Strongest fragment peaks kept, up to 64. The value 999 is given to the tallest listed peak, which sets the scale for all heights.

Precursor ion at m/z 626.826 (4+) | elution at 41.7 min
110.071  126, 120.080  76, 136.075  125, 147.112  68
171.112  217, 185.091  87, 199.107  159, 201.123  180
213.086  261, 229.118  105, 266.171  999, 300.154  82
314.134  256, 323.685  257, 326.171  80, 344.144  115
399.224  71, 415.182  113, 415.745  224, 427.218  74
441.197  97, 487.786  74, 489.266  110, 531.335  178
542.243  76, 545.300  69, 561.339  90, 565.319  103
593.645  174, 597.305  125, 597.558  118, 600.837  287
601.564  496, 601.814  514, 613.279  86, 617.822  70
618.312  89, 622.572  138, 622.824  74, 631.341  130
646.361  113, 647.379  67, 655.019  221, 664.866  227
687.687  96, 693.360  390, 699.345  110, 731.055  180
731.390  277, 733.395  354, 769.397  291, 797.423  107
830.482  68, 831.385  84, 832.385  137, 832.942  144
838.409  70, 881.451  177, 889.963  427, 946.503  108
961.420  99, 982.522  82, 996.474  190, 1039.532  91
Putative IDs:
1. TPDLDAINAQHQAALDALN[Deamidated]SRLR [firm]
Mods: deamidation on N19
Calculated mass: 2503.2779 Da
Intensity explained: 83%
Measured neutral mass: 2503.275 Da
Residues whose order the peaks leave open: A14-D16, A17-L18, S20-R23
Peak identities: y4^2 266.171; y22^4 13C 601.814; y22^4 601.564; y16^2 889.963; y19^3 693.360; y13^2 733.395; y21^3 769.397; y11^2 600.837; y20^3 13C 731.390; PD internal 213.086; y5^2 323.685; b3 314.134; y12^2 664.866; y7^2 415.745; y18^3 655.019; a2 171.112; DL-CO internal 201.123; y20^3 731.055; y4 531.335; y16-NH3^2 881.451; y16^3 593.645; b2 199.107; y15^2 832.942; p-NH3^4 622.572; y17^3 631.341; H immonium 110.071; DLD internal 344.144; DLDA internal 415.182; y5 646.361; y13^3 489.266; y17^2 946.503; y14^2 797.423; DL internal 229.118; y10^2 565.319; PDLD internal 441.197; y19^2 1039.532; PD-CO internal 185.091; b6 613.279; LDA internal 300.154; PDL internal 326.171; b5 542.243; p-NH3^4 13C 622.824; b4 427.218; a4 399.224; y7 830.482

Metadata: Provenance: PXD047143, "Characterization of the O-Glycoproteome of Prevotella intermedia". The sample was sourced from Prevotella intermedia ATCC 25611 = DSM 20706. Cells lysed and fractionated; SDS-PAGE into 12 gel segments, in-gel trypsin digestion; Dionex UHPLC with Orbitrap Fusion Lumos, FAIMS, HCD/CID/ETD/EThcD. Cleaved with trypsin. Instrument | Orbitrap Fusion Lumos.